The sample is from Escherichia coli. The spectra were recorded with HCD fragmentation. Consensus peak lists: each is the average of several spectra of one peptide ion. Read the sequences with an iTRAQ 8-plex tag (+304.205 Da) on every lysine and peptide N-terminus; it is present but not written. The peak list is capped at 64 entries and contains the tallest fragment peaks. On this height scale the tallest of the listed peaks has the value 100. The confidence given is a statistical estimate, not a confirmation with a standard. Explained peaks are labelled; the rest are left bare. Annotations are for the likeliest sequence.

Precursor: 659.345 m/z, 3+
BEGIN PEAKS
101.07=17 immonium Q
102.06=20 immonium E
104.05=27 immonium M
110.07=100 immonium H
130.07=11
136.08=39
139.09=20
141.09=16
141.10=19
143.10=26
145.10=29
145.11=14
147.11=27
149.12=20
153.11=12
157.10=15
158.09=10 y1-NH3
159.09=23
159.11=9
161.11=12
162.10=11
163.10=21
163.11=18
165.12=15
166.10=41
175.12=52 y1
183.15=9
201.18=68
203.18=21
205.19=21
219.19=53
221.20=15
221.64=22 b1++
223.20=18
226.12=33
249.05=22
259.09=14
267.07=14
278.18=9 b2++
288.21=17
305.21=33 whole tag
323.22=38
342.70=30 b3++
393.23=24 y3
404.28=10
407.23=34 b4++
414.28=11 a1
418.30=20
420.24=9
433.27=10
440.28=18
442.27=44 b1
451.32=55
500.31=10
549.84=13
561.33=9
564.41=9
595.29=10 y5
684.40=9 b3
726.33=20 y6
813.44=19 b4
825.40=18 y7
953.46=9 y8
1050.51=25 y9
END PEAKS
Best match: HIEELPQVMSDAFR
How sure: 0.99
Molecular formula: C80[13C]7H138N23[15N]O26S | Bond coverage: 11 of 13